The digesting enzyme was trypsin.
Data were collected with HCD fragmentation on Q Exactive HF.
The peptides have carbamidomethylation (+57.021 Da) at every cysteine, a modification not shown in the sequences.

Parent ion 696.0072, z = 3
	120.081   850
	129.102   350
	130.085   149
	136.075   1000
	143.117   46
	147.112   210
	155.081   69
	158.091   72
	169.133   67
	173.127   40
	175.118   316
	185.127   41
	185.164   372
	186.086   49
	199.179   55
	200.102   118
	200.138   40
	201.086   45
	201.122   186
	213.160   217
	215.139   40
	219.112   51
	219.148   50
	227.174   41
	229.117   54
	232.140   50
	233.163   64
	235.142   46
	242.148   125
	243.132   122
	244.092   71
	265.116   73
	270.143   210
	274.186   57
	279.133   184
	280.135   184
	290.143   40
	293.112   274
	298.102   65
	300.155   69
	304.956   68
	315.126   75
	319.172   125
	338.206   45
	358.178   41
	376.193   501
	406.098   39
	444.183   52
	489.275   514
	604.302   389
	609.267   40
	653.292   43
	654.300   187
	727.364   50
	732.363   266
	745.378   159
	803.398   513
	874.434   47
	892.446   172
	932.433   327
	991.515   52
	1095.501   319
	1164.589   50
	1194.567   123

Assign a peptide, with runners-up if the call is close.
VLAEGGFAFVYEAQDLGSGR
Reliability: 99%

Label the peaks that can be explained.
136.075 → Imm-Y
120.081 → Imm-F
489.275 → y5+
803.398 → y8+
376.193 → y4+
604.302 → y6+
185.164 → a2+
932.433 → y9+
1095.501 → y10+
175.118 → y1+
293.112 → internal YE
732.363 → y7+
213.160 → b2+
201.122 → internal DL-CO
892.446 → b9+
745.378 → b8+
319.172 → y3+
1194.567 → y11+
200.102 → internal AQ
315.126 → internal AQD
265.116 → internal YE-CO
158.091 → y1-NH3+
244.092 → internal QD
229.117 → internal DL
991.515 → b10+
219.112 → internal FA
232.140 → y2+
727.364 → b8-H2O+
874.434 → b9-H2O+
201.086 → internal AE
358.178 → y4-H2O+
185.127 → internal LA

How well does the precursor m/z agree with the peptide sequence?
The error is -8.1 ppm relative to the theoretical m/z of 696.0128.

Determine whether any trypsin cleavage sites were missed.
Count: 0.

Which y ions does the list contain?
y1, y2, y3, y4, y5, y6, y7, y8, y9, y10 and y11.

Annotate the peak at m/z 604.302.
The ion at m/z 604.302 is y6+, corresponding to the last 6 residues (DLGSGR), charge 1+.